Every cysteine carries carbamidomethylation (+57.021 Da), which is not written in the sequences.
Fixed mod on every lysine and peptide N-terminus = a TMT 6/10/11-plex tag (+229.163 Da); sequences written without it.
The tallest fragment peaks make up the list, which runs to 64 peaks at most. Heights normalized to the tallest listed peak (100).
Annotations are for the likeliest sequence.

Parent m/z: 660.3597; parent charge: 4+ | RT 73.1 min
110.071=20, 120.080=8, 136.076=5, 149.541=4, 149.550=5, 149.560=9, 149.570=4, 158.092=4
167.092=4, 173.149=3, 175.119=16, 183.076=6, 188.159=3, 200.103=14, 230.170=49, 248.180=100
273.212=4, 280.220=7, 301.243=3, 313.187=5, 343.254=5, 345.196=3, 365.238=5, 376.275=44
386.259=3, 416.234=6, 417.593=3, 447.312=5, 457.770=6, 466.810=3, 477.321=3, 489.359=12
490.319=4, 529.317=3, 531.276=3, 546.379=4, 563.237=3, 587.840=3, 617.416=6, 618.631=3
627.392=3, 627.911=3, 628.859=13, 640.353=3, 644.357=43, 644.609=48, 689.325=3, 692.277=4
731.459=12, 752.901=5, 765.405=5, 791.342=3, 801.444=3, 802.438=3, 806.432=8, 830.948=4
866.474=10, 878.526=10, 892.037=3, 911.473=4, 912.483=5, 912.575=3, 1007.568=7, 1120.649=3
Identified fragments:
- 230.170: intact tag
- 644.609: parent-CH4SO 4+ iso1
- 644.357: parent-CH4SO 4+
- 175.119: y1
- 457.770: y6-H2O 2+
- 752.901: y11 2+
- 830.948: y13 2+
- 158.092: y1-NH3
- 802.438: y12 2+
- 587.840: y8 2+
Candidate: KM(ox)EDGVGCLELAEEAKR [fairly high]
Chemical formula: C103[13C]12H195N26[15N]3O36S2
Theoretical neutral mass: 2637.4075 Da
Backbone bonds with an ion: 5 of 16
Precursor neutral mass: 2637.410 Da

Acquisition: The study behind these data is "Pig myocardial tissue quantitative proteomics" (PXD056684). Sample origin: Sus scrofa domesticus. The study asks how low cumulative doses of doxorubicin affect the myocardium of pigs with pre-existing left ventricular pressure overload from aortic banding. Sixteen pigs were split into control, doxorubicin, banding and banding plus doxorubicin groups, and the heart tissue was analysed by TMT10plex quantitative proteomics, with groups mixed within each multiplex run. Conditions of this sample: strain: Large White; material: myocardial tissue. Protein digestion was performed with trypsin. Tandem mass spectra were obtained on Orbitrap Fusion by means of HCD fragmentation.